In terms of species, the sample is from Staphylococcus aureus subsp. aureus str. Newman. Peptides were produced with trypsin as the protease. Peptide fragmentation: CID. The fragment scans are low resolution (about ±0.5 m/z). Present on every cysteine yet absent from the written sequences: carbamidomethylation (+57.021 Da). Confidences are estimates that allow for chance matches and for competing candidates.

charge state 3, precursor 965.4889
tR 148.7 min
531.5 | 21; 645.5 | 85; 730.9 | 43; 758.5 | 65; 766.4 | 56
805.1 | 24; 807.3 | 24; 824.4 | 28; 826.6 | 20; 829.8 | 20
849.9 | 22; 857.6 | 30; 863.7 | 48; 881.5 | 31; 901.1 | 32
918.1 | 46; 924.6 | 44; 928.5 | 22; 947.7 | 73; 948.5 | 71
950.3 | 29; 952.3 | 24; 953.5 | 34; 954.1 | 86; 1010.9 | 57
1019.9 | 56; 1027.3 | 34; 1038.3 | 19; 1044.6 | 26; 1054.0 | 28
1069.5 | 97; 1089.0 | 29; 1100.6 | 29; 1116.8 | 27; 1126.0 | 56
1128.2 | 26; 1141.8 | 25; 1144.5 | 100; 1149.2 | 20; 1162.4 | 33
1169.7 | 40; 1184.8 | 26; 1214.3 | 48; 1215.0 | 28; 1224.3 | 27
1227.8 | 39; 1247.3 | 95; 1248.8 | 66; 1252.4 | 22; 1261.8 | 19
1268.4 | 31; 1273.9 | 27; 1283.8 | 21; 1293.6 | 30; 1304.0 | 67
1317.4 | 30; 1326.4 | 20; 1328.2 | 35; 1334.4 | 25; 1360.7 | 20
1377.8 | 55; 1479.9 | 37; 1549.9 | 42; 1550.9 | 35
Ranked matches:
1) [Delta:H(2)C(2)]-IGMISEIVHLEETATEEEVLNELNR, favoured
Neutral mass: 2893.445 Da
Assigned peaks: y4 = 531.5 | y5 = 645.5 | y6 = 758.5 | y7 = 857.6 | b18^2+ = 1019.9 | b19^2+ = 1069.5 | b20-H2O^2+ = 1116.8 | b20^2+ = 1126.0 | y21^2+ = 1227.8 | b22^2+ = 1247.3 | b11 = 1248.8 | b23^2+ = 1304.0 | b24^2+ = 1360.7 | b12 = 1377.8 | b14 = 1549.9 | b14 13C = 1550.9